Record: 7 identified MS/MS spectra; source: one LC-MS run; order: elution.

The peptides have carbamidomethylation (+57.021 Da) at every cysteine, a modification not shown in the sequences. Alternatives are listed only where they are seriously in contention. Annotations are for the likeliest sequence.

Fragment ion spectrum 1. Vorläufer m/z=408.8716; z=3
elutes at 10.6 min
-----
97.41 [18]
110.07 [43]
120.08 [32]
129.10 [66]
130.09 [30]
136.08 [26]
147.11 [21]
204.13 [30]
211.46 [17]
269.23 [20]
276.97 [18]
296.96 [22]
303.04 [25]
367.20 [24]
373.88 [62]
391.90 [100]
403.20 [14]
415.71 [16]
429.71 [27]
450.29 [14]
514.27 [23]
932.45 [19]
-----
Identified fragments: {"147.11": "y1", "204.13": "y2", "367.20": "y3", "514.27": "y4", "429.71": "b7²⁺", "129.10": "y1-H2O", "130.09": "y1-NH3", "403.20": "prec-NH3³⁺", "110.07": "imm H", "120.08": "imm F", "136.08": "imm Y"}
Sequence: HKKDSDFYGK
Probability correct: 90%
Modified residues: none
Bonds covered: 4 of 9
From protein: Aminomethyltransferase (gcvT, A0ABN3ZFM5)
Residues whose order the peaks leave open: H1-D6

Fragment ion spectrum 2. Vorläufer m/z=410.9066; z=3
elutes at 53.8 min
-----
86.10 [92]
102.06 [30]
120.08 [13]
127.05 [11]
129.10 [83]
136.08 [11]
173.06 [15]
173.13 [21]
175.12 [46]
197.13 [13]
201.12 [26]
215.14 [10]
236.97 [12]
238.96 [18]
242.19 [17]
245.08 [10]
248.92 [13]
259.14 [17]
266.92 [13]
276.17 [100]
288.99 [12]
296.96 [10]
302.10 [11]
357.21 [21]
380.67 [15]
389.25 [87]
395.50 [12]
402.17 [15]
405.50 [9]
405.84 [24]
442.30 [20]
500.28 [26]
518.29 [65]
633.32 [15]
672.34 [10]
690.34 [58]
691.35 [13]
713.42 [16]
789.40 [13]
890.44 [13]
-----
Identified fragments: {"175.12": "y1", "276.17": "y2", "389.25": "y3", "518.29": "y4", "633.32": "y5", "690.34": "y6", "242.19": "b2", "442.30": "b4", "713.42": "b7", "357.21": "b7²⁺", "259.14": "y2-NH3", "500.28": "y4-H2O", "173.06": "internal-GD", "173.13": "internal-VT-CO", "197.13": "internal-IT-H2O", "201.12": "internal-VT", "215.14": "internal-IT", "245.08": "internal-DE", "302.10": "internal-GDE", "86.10": "imm L/I", "102.06": "imm E"}
Sequence: LKVTVGDEITR
Probability correct: 98%
Modified residues: none
Bonds covered: 8 of 10
From protein: DNA-directed RNA polymerase subunit beta' (rpoC, A0ABM5M3F4)
Residues whose order the peaks leave open: L1-K2, V3-T4

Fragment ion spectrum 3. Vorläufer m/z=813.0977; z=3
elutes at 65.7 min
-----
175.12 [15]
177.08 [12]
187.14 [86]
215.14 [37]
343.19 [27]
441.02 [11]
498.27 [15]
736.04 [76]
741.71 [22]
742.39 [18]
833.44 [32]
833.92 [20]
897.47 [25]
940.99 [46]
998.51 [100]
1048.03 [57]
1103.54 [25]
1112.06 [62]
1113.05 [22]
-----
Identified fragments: {"175.12": "y1", "833.44": "y14²⁺", "897.47": "y15²⁺", "940.99": "y16²⁺", "998.51": "y17²⁺", "1048.03": "y18²⁺", "1112.06": "y19²⁺", "741.71": "y19³⁺", "215.14": "b2", "343.19": "b3", "1103.54": "y19-NH3²⁺", "187.14": "a2"}
Sequence: TIQVDSKQETVIGRYESSQIR
Probability correct: 90%
Modified residues: none
Bonds covered: 7 of 20
From protein: Glycosyltransferase (BATR1942_14760, A0ABM5M178)
Residues whose order the peaks leave open: T1-I2, Q8-I20

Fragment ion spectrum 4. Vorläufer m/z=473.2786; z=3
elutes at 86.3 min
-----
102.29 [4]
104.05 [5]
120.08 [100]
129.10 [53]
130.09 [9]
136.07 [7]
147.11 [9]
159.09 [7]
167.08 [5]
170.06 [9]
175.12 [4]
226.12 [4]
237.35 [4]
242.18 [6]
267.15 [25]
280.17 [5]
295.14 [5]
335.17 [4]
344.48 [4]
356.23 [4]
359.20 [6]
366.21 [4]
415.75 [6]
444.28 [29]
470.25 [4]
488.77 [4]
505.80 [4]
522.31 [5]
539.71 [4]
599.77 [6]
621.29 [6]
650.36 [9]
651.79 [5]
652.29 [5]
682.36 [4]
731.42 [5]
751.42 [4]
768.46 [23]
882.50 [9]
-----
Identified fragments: {"147.11": "y1", "444.28": "y4", "768.46": "y7", "882.50": "y8", "505.80": "y9²⁺", "295.14": "b2", "650.36": "b5", "129.10": "y1-H2O", "130.09": "y1-NH3", "242.18": "y2-H2O", "267.15": "a2", "356.23": "internal-LKN", "120.08": "imm F"}
Sequence: FFLKNPNIPSLK
Probability correct: 99%
Modified residues: none
Bonds covered: 6 of 11
From protein: Squalene-hopene cyclase (BATR1942_08330, A0ABM5LXG9)
Residues whose order the peaks leave open: P6-I8, P9-L11

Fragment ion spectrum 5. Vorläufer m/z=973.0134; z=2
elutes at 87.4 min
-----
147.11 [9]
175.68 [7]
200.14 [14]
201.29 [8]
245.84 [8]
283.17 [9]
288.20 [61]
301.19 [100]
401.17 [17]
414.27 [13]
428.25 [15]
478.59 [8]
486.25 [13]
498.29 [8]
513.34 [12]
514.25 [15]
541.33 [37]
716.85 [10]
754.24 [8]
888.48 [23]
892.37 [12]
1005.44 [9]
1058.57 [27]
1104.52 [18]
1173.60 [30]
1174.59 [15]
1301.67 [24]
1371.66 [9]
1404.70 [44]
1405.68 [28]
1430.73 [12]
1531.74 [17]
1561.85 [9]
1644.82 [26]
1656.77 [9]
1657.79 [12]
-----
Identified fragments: {"147.11": "y1", "301.19": "y3", "414.27": "y4", "513.34": "y5", "1404.70": "y13", "200.14": "b2", "428.25": "b4", "541.33": "b5", "716.85": "b13²⁺", "1531.74": "b14", "1644.82": "b15", "283.17": "y3-H2O"}
Sequence: AKLDIPEDSSYNVVIPGK
Probability correct: 90%
Modified residues: none
Bonds covered: 7 of 17
From protein: Beta sliding clamp (BATR1942_18620, A0ABM5M3C4)
Residues whose order the peaks leave open: A1-K2, L3-D4, P6-V13, P16-G17
Further peaks fit a co-eluting peptide: AAEELEKDGISAEVVDLR, 2+, precursor 972.50. Ions: y2 288.20, b4 401.17, y8 888.48, y10 1058.57, y11 1173.60

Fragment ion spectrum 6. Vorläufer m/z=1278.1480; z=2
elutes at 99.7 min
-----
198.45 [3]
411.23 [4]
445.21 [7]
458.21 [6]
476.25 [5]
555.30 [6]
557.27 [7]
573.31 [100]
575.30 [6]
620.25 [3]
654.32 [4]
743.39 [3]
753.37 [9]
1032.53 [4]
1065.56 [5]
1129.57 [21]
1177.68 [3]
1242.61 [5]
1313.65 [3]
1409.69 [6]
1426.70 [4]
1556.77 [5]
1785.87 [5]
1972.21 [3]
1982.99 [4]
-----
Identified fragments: {"476.25": "y4", "573.31": "y5", "1032.53": "y10", "1129.57": "y11", "1556.77": "y15", "1785.87": "y17", "1313.65": "b12", "1426.70": "b13", "1982.99": "b19", "555.30": "y5-H2O", "411.23": "b4-NH3", "654.32": "b6-NH3", "753.37": "b7-NH3", "1409.69": "b13-NH3", "458.21": "internal-PAM[+15.9949]AA", "557.27": "internal-PAM[+15.9949]AAV"}
Sequence: QSIVENVTQGEQIPAM[+15.9949]AAVPPTMK
Probability correct: 90%
Modified residues: oxidation on M16
Bonds covered: 7 of 23
From protein: Oligopeptide ABC transporter (Binding lipoprotein) (BATR1942_03350, A0ABM5LUU7)
Residues whose order the peaks leave open: Q1-V7, T8-Q9, G10-Q12, A15-V19, P21-K24

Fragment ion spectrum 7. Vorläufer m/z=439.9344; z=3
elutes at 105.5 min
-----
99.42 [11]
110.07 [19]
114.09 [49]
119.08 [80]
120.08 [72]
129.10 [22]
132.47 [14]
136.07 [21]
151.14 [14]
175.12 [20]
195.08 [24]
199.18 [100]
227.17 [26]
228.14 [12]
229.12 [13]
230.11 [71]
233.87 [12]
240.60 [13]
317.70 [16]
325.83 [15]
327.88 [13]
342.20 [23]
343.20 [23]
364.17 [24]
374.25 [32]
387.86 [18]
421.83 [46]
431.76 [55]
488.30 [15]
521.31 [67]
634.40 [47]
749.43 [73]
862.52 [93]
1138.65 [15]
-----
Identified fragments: {"175.12": "y1", "374.25": "y3", "521.31": "y4", "634.40": "y5", "317.70": "y5²⁺", "749.43": "y6", "862.52": "y7", "431.76": "y7²⁺", "488.30": "y8²⁺", "230.11": "b2", "343.20": "b3", "199.18": "internal-LI-CO", "227.17": "internal-LI", "229.12": "internal-LD", "342.20": "internal-ILD", "120.08": "imm F"}
Sequence: TQLILDIFAKR
Probability correct: 99%
Modified residues: none
Bonds covered: 8 of 10
From protein: GTPase HflX (hflX, A0ABN3Z9Y5)
Residues whose order the peaks leave open: T1-Q2, A9-K10

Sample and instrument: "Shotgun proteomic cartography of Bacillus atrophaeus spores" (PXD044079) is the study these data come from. Source organism: Bacillus atrophaeus ATCC 9372. Proteins were digested with trypsin. Recorded on Q Exactive HF.